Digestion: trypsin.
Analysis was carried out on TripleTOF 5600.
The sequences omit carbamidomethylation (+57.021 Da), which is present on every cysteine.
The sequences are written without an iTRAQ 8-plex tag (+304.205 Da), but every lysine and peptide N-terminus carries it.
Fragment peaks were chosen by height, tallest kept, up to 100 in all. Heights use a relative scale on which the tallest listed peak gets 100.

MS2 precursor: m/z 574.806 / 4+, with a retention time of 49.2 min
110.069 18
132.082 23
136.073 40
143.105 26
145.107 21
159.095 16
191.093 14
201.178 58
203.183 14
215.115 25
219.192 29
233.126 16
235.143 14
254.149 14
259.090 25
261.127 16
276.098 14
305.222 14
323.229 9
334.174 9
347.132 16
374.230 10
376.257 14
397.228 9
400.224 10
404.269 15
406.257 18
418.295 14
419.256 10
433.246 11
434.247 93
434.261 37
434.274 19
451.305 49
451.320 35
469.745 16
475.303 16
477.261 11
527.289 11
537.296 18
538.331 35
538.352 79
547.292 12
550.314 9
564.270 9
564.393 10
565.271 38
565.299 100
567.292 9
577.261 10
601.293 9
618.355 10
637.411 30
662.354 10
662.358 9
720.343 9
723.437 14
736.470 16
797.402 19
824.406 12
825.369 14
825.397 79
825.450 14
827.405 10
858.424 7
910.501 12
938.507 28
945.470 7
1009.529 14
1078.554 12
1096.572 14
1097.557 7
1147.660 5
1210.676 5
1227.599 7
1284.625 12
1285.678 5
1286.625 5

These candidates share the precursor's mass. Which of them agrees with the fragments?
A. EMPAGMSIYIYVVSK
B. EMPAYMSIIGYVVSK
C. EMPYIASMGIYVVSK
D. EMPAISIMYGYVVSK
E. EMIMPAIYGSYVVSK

C.

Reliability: 99%
Ion assignments: {"136.073": "imm. Y", "276.098": "internal-SMG", "334.174": "internal-GIY", "406.257": "a1", "433.246": "internal-GIYV", "434.261": "b1", "434.274": "y1-NH3", "451.320": "y1", "537.296": "a2", "538.352": "y2", "547.292": "b2-H2O", "565.299": "b2", "637.411": "y3", "662.354": "b3", "736.470": "y4", "825.397": "b4", "910.501": "a5", "938.507": "b5", "1009.529": "b6", "1078.554": "b7-H2O", "1096.572": "b7", "1227.599": "b8", "1284.625": "b9"}